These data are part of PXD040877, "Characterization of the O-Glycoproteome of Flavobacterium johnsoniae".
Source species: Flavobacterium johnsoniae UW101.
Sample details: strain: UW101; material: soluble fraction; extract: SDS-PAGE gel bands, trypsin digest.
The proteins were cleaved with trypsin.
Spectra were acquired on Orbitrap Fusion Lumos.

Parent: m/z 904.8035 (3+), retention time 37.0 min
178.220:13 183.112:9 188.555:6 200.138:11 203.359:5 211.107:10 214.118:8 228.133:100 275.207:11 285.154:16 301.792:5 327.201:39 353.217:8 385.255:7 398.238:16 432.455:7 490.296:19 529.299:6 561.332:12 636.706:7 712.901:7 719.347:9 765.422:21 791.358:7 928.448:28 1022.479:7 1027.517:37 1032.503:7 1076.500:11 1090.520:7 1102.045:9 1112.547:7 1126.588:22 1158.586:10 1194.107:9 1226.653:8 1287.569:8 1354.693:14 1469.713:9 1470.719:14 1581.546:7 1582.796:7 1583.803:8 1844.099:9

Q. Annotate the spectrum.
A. 275.207 -> y(2) +KK, 490.296 -> y(4) +SQ, 561.332 -> y(5) +A, 765.422 -> y(7) +GF, 928.448 -> y(8) +M(diox), 1027.517 -> y(9) +V, 1126.588 -> y(10) +V, 1354.693 -> y(12) +EV, 1469.713 -> y(13) +D, 1582.796 -> y(14) +L, 228.133 -> b(2) +IN, 327.201 -> b(3) +V, 398.238 -> b(4) +A, 385.255 -> y(3)-H2O, 211.107 -> b(2)-NH3, 1226.653 -> b(12)-NH3, 1470.719 -> b(14)-NH3, 200.138 -> a(2), 214.118 -> internal NV, 285.154 -> internal NVA, 1583.803 -> y(14) iso1

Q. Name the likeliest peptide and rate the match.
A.
1. INVALSESTSKLDEVVVM(diox)GFASQKK [0.90]